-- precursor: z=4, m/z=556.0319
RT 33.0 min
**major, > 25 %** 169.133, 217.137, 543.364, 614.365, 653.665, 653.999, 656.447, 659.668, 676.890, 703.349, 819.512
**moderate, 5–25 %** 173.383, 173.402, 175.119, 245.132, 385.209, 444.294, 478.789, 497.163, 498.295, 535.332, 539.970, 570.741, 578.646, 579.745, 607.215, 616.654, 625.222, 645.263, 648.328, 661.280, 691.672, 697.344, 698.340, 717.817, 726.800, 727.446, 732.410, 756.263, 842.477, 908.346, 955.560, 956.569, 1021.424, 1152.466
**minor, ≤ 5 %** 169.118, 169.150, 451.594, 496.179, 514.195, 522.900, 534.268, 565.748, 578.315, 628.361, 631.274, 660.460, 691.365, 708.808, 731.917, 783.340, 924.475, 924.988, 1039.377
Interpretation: LMEDDHQPGELHYLVGIVR
Confidence in the match: secure, 99%
Next best: none
Modified residues: none; Elemental formula: C98H153N27O30S; Calculated monoisotopic mass: 2220.0997 Da; Intensity explained: 57%; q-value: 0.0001; Taxon: Ferrimicrobium acidiphilum; Order not shown by the fragments: H6-Q7, G9-E10, G16-V18
Fragment matches: 175.12 -> y1, 444.29 -> y4, 543.36 -> y5, 656.45 -> y6, 819.51 -> y7, 956.57 -> y8, 478.79 -> y8 2+, 535.33 -> y9 2+, 628.36 -> y11 2+, 676.89 -> y12 2+, 451.59 -> y12 3+, 539.97 -> y14 3+, 578.32 -> y15 3+, 924.48 -> y16 2+, 616.65 -> y16 3+, 659.67 -> y17 3+, 703.35 -> y18 3+, 245.13 -> b2, 1152.47 -> b10, 783.34 -> b13 2+, 731.92 -> y13-H2O 2+, 732.41 -> y13-NH3 2+, 217.14 -> a2, 496.18 -> int. DDHQ, 497.16 -> int. EDDH, 534.27 -> int. PGELH

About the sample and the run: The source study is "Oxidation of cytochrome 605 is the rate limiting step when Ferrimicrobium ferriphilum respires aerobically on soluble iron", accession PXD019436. Sample source (organism): Ferrimicrobium acidiphilum DSM 19497. Conditions of this sample: run type: fraction series; strain: DSM 19497; material: cells; fraction: basic reverse phase fraction 11. For digestion, trypsin was used. Data were collected with HCD fragmentation on Orbitrap Fusion.